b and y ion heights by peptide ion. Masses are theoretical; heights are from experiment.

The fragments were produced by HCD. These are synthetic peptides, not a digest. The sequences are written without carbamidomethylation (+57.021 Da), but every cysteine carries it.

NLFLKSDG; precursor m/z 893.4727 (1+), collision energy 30
228.134	43	b_2
375.203	100	b_3
406.193	35	y_4
488.287	15	b_4
519.277	22	y_5
666.346	11	y_6
703.414	17	b_6
818.441	7	b_7

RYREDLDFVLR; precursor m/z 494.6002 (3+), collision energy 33
175.119	42	y_1
238.640	5	b_3++
267.674	2	y_4++
288.203	11	y_2
303.161	5	b_4++
320.172	2	b_2
325.187	5	y_5++
360.675	100	b_5++
387.271	14	y_3
417.217	5	b_6++
439.243	2	y_7++
474.730	88	b_7++
534.340	55	y_4
548.265	35	b_8++
581.814	1	y_9++
597.799	36	b_9++
649.367	26	y_5
654.341	16	b_10++
663.346	16	y_10++
762.451	34	y_6
877.478	5	y_7
1006.520	2	y_8

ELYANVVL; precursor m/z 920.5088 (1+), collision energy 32
231.170	14	y_2
243.134	81	b_2
406.197	77	b_3
477.234	38	b_4
591.277	64	b_5
690.346	100	b_6
789.414	9	b_7

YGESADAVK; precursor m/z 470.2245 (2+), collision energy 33
147.113	25	y_1
221.092	47	b_2
246.181	21	y_2
317.218	30	y_3
350.135	6	b_3
432.245	18	y_4
503.282	15	y_5
590.314	48	y_6
719.357	28	y_7
776.378	100	y_8